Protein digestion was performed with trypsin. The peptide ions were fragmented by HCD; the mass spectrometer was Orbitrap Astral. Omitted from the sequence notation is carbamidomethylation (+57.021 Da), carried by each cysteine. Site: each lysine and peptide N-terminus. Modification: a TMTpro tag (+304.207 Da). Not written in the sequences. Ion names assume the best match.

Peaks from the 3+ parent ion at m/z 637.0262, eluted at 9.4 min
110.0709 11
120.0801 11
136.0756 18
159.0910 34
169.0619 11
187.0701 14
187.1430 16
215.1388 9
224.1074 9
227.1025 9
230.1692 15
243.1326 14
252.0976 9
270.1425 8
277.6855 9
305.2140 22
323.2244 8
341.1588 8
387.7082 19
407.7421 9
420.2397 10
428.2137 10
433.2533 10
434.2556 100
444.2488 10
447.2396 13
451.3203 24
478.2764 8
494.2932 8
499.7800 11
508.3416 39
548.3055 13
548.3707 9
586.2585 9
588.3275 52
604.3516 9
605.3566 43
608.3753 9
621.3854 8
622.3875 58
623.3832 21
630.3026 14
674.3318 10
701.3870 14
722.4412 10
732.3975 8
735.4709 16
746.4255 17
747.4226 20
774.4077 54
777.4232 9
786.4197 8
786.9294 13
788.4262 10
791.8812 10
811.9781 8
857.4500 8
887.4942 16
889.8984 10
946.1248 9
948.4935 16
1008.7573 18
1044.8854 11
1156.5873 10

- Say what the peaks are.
  451.3203 → y1
508.3416 → y2
622.3875 → y3
735.4709 → y4
434.2556 → b1
588.3275 → b3
774.4077 → b4
887.4942 → b5
605.3566 → y3-17
1156.5873 → b8-18
169.0619 → internal EG-18
187.0701 → internal EG
187.1430 → internal TL-28
215.1388 → internal TL
243.1326 → internal LE
341.1588 → internal PGW
159.0910 → immonium W
305.2140 → cleaved tag

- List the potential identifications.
  EPGWLEGTLNGK
Estimated probability: 99%

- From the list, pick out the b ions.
  b1, b3, b4 and b5.